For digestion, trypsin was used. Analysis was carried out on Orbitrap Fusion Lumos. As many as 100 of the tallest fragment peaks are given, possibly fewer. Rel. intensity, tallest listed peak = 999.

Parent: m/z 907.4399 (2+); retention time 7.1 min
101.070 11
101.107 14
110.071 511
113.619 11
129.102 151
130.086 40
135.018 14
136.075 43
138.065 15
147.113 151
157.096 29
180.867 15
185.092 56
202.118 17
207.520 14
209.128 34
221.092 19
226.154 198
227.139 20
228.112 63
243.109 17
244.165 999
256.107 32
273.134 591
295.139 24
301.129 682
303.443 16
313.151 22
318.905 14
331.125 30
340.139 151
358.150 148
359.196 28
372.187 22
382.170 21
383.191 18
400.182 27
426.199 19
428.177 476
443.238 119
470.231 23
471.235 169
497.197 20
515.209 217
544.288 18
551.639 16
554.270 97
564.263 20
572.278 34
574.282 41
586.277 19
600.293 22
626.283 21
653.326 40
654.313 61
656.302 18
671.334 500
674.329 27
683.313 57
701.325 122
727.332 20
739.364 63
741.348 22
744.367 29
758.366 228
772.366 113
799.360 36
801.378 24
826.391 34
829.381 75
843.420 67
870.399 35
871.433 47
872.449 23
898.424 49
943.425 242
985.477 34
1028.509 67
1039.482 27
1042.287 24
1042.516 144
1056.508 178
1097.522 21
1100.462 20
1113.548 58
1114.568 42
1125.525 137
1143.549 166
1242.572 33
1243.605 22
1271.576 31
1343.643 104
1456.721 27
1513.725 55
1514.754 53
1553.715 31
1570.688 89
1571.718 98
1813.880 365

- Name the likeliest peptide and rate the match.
  #1 HYGLTEAGNISPSQDPK - 99%

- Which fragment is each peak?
  147.113 (y(1) +K) | 244.165 (y(2) +P) | 359.196 (y(3) +D) | 574.282 (y(5) +SQ) | 671.334 (y(6) +P) | 758.366 (y(7) +S) | 1042.516 (y(10) +GNI) | 1113.548 (y(11) +A) | 1343.643 (y(13) +TE) | 1456.721 (y(14) +L) | 1513.725 (y(15) +G) | 301.129 (b(2) +HY) | 358.150 (b(3) +G) | 471.235 (b(4) +L) | 572.278 (b(5) +T) | 701.325 (b(6) +E) | 772.366 (b(7) +A) | 829.381 (b(8) +G) | 943.425 (b(9) +N) | 1056.508 (b(10) +I) | 1143.549 (b(11) +S) | 1570.688 (b(15)) | 129.102 (y(1)-H2O) | 130.086 (y(1)-NH3) | 226.154 (y(2)-H2O) | 227.139 (y(2)-NH3) | 470.231 (y(4)-NH3) | 653.326 (y(6)-H2O) | 654.313 (y(6)-NH3) | 741.348 (y(7)-NH3) | 340.139 (b(3)-H2O) | 554.270 (b(5)-H2O) | 683.313 (b(6)-H2O) | 1039.482 (b(10)-NH3) | 1125.525 (b(11)-H2O) | 273.134 (a(2)) | 443.238 (a(4)) | 544.288 (a(5)) | 744.367 (a(7)) | 1028.509 (a(10)) | 898.424 (parent-H2O++) | 157.096 (internal-SP-CO) | 185.092 (internal-SP) | 221.092 (internal-YG) | 243.109 (internal-AGN) | 295.139 (internal-PSQ-H2O) | 313.151 (internal-PSQ) | 331.125 (internal-SQD) | 372.187 (internal-GNIS) | 400.182 (internal-SPSQ) | 428.177 (internal-PSQD) | 101.070 (imm Q) | 101.107 (imm K) | 110.071 (imm H) | 136.075 (imm Y)

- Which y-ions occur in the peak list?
  y1, y2, y3, y5, y6, y7, y10, y11, y13, y14 and y15.

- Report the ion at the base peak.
  That's y(2) at m/z 244.165, in other words the last 2 residues (PK), charge 1+.